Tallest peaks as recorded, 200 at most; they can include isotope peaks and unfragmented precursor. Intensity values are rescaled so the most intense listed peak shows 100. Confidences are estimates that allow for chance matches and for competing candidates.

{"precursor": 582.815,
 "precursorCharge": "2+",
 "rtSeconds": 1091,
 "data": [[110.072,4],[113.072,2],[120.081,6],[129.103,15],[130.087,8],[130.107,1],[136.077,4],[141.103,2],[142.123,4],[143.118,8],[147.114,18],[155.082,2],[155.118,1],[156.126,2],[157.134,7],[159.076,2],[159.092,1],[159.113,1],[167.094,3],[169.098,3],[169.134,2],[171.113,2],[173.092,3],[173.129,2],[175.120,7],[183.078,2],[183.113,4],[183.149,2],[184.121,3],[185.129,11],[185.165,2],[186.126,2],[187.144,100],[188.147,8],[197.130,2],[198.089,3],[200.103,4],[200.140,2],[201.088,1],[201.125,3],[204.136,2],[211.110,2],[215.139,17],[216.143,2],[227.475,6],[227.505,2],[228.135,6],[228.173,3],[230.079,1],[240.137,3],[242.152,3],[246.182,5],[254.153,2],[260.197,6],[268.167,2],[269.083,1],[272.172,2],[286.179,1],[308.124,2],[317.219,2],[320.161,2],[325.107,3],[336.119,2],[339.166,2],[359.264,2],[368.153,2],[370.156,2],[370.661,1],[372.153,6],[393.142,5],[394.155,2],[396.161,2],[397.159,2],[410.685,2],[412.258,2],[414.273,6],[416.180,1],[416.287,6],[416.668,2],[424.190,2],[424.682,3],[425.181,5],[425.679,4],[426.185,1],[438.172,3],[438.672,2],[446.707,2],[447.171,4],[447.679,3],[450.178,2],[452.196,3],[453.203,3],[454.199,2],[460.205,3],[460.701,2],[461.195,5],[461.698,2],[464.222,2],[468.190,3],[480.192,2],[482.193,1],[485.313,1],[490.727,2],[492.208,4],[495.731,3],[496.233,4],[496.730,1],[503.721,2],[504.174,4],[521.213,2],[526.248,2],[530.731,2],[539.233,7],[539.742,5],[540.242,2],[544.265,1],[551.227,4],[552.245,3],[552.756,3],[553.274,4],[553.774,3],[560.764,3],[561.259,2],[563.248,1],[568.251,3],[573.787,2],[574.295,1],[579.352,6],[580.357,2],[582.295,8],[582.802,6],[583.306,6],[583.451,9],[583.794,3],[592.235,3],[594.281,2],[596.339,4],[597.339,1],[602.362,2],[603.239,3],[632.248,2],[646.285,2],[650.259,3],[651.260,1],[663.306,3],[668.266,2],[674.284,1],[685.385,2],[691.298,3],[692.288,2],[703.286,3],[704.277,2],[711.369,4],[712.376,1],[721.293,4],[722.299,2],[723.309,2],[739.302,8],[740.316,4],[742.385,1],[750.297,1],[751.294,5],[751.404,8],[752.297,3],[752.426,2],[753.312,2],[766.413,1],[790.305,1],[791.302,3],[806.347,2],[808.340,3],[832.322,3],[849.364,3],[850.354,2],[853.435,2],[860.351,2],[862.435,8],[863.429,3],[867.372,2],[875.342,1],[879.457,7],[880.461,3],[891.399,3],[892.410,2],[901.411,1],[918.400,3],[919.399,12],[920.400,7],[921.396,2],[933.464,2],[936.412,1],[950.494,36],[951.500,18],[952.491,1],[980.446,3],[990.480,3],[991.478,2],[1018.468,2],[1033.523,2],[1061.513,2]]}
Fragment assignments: 147.11 y1 | 260.20 y2 | 359.26 y3 | 416.29 y4 | 579.35 y5 | 751.40 y6 | 879.46 y7 | 950.49 y8 | 215.14 b2 | 286.18 b3 | 129.10 y1-H2O | 130.09 y1-NH3 | 862.44 y7-NH3 | 933.46 y8-NH3 | 197.13 b2-H2O | 268.17 b3-H2O | 187.14 a2 | 157.13 IA-CO internal | 185.13 IA internal | 200.10 AQ internal | 308.12 D(+57.02)Y-CO internal | 320.16 YGV internal | 336.12 D(+57.02)Y internal | 372.15 AQD(+57.02) internal | 393.14 D(+57.02)YG internal | 492.21 D(+57.02)YGV internal | 136.08 imm Y | 130.11 y1-H2O M+1 | 188.15 a2 M+1 | 216.14 b2 M+1 | 580.36 y5 M+1 | 880.46 y7 M+1 | 951.50 y8 M+1
Top hit: TIAQD(+57.02)YGVLK
Conf.: 0.90
Modifications: carbamidomethylation on D5
Molecular formula: C52H85N13O17
Share of listed intensity explained: 42%
Cleavages seen: 8 of 9
Protein match: Peroxiredoxin-1 (PRDX1, Q06830)
Position in protein: 111-120
Organism: Homo sapiens

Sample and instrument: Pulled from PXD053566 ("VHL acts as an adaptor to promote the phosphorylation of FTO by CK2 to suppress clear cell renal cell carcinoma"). The sample derives from Homo sapiens. Peptides separated by nano-LC and analysed on a Q Exactive HF-X with nanospray ESI; full scan m/z 350-1500 at 60000 resolution, top-40 HCD MS/MS at 15000 resolution, NCE 27%. Digestion of the proteins employed trypsin. The fragmentation method was HCD.